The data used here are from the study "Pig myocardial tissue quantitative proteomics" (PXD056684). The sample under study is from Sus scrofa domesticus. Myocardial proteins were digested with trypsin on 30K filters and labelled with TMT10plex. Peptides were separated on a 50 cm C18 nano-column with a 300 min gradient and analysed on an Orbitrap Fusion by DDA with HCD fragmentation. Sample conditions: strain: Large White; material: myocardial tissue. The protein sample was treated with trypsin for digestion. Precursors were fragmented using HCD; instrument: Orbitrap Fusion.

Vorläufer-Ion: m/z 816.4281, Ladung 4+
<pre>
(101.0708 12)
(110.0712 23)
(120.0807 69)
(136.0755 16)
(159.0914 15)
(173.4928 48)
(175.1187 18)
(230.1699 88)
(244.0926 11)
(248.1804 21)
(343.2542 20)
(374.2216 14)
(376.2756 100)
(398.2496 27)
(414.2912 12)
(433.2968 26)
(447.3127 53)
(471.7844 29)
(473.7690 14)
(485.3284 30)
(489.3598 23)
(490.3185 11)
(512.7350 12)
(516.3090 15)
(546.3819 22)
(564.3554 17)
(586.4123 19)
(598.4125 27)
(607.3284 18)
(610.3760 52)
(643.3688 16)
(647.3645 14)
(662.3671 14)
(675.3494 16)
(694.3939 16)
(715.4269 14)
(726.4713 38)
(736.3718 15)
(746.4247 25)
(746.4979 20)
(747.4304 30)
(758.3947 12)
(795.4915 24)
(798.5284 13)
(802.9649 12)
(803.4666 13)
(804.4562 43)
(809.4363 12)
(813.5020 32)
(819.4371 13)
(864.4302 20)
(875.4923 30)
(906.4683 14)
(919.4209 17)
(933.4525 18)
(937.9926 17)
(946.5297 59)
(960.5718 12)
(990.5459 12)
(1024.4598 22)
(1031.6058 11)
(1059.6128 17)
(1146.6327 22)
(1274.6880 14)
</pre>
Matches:
1. [TMT6plex]-FTEEQC[Carbamidomethyl]LFSTWLSEK[TMT6plex]EDALNK[TMT6plex] (90%)
Modifications: a TMT 6/10/11-plex tag on the N-terminus, carbamidomethylation on C6, a TMT 6/10/11-plex tag on K15 and a TMT 6/10/11-plex tag on K21
Theoretical neutral mass: 3261.6836 Da
Mass error: -0.1 ppm
Share of listed intensity explained: 32%
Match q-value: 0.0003
Peaks accounted for:
101.0708	imm. Q
120.0807	imm. F
159.0914	imm. W
230.1699	whole tag
376.2756	y1
490.3185	y2
607.3284	b3
694.3939	y8-NH3++
736.3718	b4
746.4247	y9++
802.9649	y10++
803.4666	y10++ M+1
864.4302	b5
946.5297	y12++
1024.4598	b6
Likely interfering peptide: [TMT6plex]-IAALQSFADQLIAAGHYAK[TMT6plex] (3+, m/z 816.13): b2 414.2912, y2 447.3127, b3 485.3284, b4 598.4125, y3 610.3760, b5 726.4713, y4 747.4304, y5 804.4562, b6 813.5020, y6 875.4923, b7 960.5718, b8 1031.6058, y8 1059.6128, b9 1146.6327, b10 1274.6880